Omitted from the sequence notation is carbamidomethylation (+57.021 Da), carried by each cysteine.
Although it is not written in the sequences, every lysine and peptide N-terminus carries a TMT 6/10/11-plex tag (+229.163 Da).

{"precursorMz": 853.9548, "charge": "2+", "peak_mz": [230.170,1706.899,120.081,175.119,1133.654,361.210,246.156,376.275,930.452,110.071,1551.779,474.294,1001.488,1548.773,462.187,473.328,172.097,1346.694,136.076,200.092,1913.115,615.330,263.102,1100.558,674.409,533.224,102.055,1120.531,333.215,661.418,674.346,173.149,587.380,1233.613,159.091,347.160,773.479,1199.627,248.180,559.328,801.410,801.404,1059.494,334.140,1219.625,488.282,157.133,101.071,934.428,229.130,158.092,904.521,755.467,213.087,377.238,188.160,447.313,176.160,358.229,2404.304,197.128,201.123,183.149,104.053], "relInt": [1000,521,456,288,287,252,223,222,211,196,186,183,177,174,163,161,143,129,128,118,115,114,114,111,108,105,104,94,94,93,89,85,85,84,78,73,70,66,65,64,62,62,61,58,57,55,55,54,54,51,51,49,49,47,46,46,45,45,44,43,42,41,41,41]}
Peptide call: MLLSVMEGELEAR, very strong
Mods: only the fixed ones
Calculated mass: 1705.8946 Da
Error: +0.3 ppm
Explained intensity: 45%
Bonds covered: 10 of 12
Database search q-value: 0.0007
Protein match: Cortactin-binding protein 2 (CTTNBP2, Q8WZ74)
Position in protein: 43-55
Precursor neutral mass: 1705.895 Da
Residues whose order the peaks leave open: G8-E9, L10-E11
Assignments: 102.055 (Imm-E), 104.053 (Imm-M), 158.092 (y1-NH3), 175.119 (y1), 229.130 (y2-NH3), 230.170 (cleaved tag), 246.156 (y2), 333.215 (a1), 361.210 (b1), 474.294 (b2), 488.282 (y4), 587.380 (b3), 674.346 (y6), 674.409 (b4), 755.467 (b5-H2O), 773.479 (b5), 904.521 (b6), 934.428 (y8), 1120.531 (y10), 1219.625 (b9), 1233.613 (y11), 1346.694 (y12), 1706.899 (parent)

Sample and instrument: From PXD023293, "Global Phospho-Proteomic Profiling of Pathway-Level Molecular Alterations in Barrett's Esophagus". Biological source: Homo sapiens. Recorded for this sample: material: esophageal biopsy; multiplexed: Barrett's esophagus, paired adjacent normal and non-Barrett's control biopsies. Protein cleavage by trypsin. Data were collected on Q Exactive HF-X. Where isotope peaks gave a fragment's charge, it was converted to its singly charged m/z.